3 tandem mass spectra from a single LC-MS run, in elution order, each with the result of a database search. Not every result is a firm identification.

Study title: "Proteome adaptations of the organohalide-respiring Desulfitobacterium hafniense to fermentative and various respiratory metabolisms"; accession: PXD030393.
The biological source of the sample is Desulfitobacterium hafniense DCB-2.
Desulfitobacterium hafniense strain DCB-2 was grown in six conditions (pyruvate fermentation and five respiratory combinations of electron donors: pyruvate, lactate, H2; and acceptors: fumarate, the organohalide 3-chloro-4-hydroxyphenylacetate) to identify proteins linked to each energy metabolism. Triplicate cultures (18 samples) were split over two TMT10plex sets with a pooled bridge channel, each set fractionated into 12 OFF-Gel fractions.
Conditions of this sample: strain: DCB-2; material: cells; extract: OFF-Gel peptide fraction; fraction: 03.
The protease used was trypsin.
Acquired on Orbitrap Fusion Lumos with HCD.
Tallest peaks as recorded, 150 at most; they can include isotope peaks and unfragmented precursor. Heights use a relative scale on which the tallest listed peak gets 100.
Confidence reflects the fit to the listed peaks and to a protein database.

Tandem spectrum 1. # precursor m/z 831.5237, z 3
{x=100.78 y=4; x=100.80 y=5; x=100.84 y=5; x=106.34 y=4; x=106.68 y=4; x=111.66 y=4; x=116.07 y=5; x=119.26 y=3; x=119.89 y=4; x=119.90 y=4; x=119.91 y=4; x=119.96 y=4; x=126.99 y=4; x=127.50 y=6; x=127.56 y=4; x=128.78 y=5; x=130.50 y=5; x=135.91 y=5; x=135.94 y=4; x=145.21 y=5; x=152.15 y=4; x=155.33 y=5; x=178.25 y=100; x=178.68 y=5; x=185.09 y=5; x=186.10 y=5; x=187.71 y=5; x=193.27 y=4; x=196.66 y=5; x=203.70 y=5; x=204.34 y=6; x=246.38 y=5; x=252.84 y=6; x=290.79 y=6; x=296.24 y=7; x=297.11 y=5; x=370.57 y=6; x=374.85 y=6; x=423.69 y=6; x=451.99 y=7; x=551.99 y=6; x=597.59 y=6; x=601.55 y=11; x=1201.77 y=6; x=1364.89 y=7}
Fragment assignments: no assignments
Match: unassigned

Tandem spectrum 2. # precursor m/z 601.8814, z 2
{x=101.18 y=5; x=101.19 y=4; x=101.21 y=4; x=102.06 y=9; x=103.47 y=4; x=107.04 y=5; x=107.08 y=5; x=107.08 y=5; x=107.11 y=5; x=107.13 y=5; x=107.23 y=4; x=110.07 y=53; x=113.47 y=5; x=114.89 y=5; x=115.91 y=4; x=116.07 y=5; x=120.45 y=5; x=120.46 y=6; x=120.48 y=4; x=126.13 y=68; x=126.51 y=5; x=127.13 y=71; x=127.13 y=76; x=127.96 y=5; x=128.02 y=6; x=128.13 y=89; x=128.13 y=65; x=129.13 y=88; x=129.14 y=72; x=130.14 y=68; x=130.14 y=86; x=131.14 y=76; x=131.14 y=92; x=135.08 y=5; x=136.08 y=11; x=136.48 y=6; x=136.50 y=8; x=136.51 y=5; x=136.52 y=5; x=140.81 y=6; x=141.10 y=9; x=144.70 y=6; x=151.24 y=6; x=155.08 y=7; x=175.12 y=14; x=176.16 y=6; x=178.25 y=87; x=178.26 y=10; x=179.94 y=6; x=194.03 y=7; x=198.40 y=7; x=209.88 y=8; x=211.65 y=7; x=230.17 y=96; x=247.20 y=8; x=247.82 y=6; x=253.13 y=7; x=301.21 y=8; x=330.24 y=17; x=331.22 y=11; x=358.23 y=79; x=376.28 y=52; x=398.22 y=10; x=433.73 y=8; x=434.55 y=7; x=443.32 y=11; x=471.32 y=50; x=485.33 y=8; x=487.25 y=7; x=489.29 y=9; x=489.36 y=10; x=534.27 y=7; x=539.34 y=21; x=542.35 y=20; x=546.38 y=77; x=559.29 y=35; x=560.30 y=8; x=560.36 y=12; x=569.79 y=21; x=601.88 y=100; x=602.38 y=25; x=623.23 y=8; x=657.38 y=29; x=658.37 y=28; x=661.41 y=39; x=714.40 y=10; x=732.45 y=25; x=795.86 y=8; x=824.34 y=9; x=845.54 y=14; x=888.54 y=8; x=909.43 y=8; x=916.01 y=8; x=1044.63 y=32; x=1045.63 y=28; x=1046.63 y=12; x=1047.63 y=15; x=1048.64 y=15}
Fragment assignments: 376.28 [y1 +K(tmt)], 489.36 [y2 +L], 546.38 [y3 +G], 732.45 [y5 +GE], 845.54 [y6 +L], 301.21 [b1 +(tmt)-A], 358.23 [b2 +G], 471.32 [b3 +L], 657.38 [b5 +GE], 714.40 [b6 +G], 330.24 [a2], 443.32 [a3], 601.88 [precursor^2], 102.06 [imm E], 230.17 [tag ion], 126.13 [reporter], 127.13 [reporter], 127.13 [reporter], 128.13 [reporter], 128.13 [reporter], 129.13 [reporter], 129.14 [reporter], 130.14 [reporter], 130.14 [reporter], 131.14 [reporter], 131.14 [reporter], 602.38 [precursor^2 isotope]
Match: (tmt)-AGLGEGLK(tmt) - 35% / (tmt)-ALGGEGLK(tmt) - 15%
The peaks leave doubt about the order of one residue pair.

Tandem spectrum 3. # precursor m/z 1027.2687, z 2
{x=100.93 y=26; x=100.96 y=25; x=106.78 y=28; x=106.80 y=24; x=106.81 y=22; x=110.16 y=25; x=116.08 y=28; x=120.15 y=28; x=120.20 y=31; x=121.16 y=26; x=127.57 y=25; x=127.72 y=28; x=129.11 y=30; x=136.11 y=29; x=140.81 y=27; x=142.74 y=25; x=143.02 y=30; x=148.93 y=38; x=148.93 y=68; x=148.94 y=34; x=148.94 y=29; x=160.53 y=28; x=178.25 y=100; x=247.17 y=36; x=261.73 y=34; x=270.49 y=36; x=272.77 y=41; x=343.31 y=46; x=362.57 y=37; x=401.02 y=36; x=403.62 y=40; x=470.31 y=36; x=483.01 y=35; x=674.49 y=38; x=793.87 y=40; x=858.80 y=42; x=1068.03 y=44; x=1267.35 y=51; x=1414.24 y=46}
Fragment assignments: no assignments
Match: none found